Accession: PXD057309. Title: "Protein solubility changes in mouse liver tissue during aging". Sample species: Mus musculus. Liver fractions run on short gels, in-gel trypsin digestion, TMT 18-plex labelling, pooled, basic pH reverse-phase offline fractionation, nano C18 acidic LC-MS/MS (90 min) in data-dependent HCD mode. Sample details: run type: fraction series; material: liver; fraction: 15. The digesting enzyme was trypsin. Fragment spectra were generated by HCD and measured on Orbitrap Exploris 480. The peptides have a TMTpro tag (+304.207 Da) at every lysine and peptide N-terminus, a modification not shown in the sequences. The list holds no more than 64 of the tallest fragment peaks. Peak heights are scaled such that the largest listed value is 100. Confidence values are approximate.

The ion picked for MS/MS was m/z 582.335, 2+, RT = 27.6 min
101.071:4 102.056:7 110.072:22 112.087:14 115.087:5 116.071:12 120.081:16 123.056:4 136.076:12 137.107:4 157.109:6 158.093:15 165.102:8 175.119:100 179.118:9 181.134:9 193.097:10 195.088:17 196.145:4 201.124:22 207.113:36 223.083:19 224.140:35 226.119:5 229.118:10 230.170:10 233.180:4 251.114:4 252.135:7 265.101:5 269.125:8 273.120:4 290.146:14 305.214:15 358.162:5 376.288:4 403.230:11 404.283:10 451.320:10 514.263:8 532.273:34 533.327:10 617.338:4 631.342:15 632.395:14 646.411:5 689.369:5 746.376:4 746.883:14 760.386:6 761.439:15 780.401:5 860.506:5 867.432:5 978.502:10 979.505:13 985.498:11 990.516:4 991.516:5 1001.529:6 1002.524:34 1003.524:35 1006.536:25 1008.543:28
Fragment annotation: {"175.12": "y1+", "532.27": "y4+", "631.34": "y5+", "760.39": "y6+", "404.28": "b1+", "533.33": "b2+", "632.40": "b3+", "860.51": "b5+", "157.11": "y1-H2O+", "158.09": "y1-NH3+", "514.26": "y4-H2O+", "376.29": "a1+", "358.16": "internal-VEE", "102.06": "immonium E", "112.09": "immonium R-NH3", "305.21": "tag ion"}
Sequence: VEVVEER
Match confidence: long shot
Also possible: VLDEVER (long shot)
Precursor neutral mass: 1162.655 Da